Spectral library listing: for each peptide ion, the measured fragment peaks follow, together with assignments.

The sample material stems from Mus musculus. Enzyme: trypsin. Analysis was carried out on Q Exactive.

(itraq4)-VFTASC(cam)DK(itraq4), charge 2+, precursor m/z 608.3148
110.071	2	?
120.081	4	imm. F
133.043	2	imm. C(cam)
136.076	2	?
144.105	2	?
145.108	52	whole tag
149.635	2	?
157.133	3	?
158.092	3	?
174.135	2	?
175.119	9	?
202.130	2	?
216.182	19	a1
228.182	7	?
231.112	2	?
244.177	23	b1
246.193	4	?
247.144	2	?
289.160	2	?
290.211	2	?
291.215	100	y1
302.150	3	?
349.199	3	?
363.097	2	int SC(cam)D
391.246	6	b2
404.298	4	?
406.242	15	y2
417.222	4	?
422.256	3	?
423.259	6	?
424.252	19	?
448.267	3	?
462.284	2	?
464.299	2	a3
468.268	2	?
474.283	16	b3-H2O
488.257	4	?
492.293	6	b3
537.338	2	?
545.321	6	b4-H2O
563.331	6	b4
566.272	19	y3
580.235	2	?
599.315	3	precursor-H2O++
632.351	3	b5-H2O
635.294	2	y4-H2O
650.363	2	b5
653.304	34	y4
706.332	3	y5-H2O
724.342	26	y5
727.302	2	?
741.378	2	?
798.337	3	?
807.380	4	y6-H2O
825.389	29	y6
925.420	3	b7
954.446	5	y7-H2O
956.516	2	?
972.458	43	y7
1053.524	5	?
1069.546	2	?
1070.450	8	?
1070.557	7	?
1071.533	30	?
Confidence in the match: confident, 99%